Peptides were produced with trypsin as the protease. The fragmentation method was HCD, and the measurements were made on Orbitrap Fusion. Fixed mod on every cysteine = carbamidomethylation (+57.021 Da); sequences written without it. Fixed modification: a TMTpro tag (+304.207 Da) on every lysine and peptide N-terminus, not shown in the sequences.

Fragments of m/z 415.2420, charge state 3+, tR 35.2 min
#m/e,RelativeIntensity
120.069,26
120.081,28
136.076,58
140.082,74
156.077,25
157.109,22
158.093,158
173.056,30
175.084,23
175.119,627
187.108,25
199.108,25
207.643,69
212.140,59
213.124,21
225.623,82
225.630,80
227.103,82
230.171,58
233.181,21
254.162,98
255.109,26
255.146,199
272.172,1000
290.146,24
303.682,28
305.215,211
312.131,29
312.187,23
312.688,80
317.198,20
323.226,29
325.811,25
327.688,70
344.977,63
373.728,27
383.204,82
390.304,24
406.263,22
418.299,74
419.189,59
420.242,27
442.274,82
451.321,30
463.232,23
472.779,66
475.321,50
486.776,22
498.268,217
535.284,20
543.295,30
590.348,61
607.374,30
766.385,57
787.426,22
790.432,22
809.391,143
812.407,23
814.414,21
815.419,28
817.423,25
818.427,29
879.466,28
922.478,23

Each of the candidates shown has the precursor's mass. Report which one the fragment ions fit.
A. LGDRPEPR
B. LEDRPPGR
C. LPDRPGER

LGDRPEPR, option A.

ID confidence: 99%
Fragment annotation:
y1	175.119
y2	272.172
y4	498.268
y5²⁺	327.688
b1	418.299
b2	475.321
b3	590.348
b4²⁺	373.728
b6²⁺	486.776
y1-H2O	157.109
y1-NH3	158.093
y2-H2O	254.162
y2-NH3	255.146
y3-H2O	383.204
y7-NH3	809.391
a1	390.304
int(GD)	173.056
int(PE-CO)	199.108
int(PE)	227.103
intact tag	305.215